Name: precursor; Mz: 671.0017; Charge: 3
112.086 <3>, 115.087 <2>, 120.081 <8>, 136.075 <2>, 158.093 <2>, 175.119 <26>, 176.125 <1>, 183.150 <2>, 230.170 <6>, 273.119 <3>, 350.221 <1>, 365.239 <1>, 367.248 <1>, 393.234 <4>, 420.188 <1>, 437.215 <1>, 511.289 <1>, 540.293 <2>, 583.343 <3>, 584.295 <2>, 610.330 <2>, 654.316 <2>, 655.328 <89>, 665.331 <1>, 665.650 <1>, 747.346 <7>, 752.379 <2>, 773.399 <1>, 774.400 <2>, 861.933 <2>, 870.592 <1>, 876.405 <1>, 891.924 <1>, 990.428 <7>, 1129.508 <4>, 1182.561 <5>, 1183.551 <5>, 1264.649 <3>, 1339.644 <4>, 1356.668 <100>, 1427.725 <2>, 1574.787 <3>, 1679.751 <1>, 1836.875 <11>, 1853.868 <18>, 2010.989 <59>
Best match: (+229.16)-YFDPLRNEYFFDR - 99%
Modifications: a TMT 6/10/11-plex tag on the N-terminus
Calculated mass: 2009.9839 Da
Share of listed intensity explained: 87%
Interpreted peaks: 112.09 R-17 immonium, 120.08 F immonium, 136.08 Y immonium, 158.09 y_1-17, 175.12 y_1, 230.17 intact tag, 273.12 y_2-17, 365.24 a_1, 367.25 internal PLR, 393.23 b_1, 420.19 y_3-17, 437.22 y_3, 511.29 b_6^2, 540.29 b_2, 610.33 internal PLRNE, 655.33 b_3, 665.33 prec-17^3, 747.35 y_5, 752.38 b_4, 990.43 y_7, 1129.51 y_8-17, 1264.65 b_8, 1339.64 y_10-17, 1356.67 y_10, 1427.73 b_9, 1574.79 b_10, 1836.88 b_12, 2010.99 prec

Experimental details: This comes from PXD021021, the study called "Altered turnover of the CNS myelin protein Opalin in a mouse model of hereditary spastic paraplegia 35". The sample was obtained from Mus musculus. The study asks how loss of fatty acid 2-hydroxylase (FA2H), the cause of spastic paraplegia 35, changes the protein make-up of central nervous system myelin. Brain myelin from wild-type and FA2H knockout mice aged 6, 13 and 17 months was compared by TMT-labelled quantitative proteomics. Experimental condition: material: brain myelin; mixed conditions: wild type and FA2H knockout at 6, 13 and 17 months. The peptides result from digestion with trypsin. Tandem mass spectra were obtained on LTQ Orbitrap Velos. Multiply charged fragments may be listed at their singly charged m/z, since the data were charge-deconvoluted.